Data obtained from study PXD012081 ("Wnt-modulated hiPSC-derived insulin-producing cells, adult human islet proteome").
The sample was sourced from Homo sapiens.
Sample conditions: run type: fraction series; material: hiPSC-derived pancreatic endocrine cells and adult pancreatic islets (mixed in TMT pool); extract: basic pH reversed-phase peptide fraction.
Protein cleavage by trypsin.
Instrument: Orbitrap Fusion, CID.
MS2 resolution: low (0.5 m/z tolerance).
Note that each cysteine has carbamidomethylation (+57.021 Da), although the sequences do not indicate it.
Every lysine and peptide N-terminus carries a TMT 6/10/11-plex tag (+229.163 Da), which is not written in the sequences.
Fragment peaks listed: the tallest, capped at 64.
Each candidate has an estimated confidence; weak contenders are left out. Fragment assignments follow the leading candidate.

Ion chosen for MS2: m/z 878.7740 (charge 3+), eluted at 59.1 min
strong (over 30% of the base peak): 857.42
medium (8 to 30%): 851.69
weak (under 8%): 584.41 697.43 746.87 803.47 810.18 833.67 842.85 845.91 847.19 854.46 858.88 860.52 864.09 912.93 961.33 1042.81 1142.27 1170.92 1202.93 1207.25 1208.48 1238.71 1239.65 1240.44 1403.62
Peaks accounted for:
b6++ 584.41
b8++ 697.43
b9++ 746.87
b10++ 803.47
Best match: FCGSEKPEVITSQYNNM(+15.99)R
Reliability: highly likely
Close rivals: -
Elemental formula: C107[13C]8H182N28[15N]2O36S2
Calculated mass: 2633.2984 Da
Precursor mass error: +0.7 ppm
From protein: Bone morphogenetic protein 1 (BMP1, P13497)
Position in protein: 665-682
Species: Homo sapiens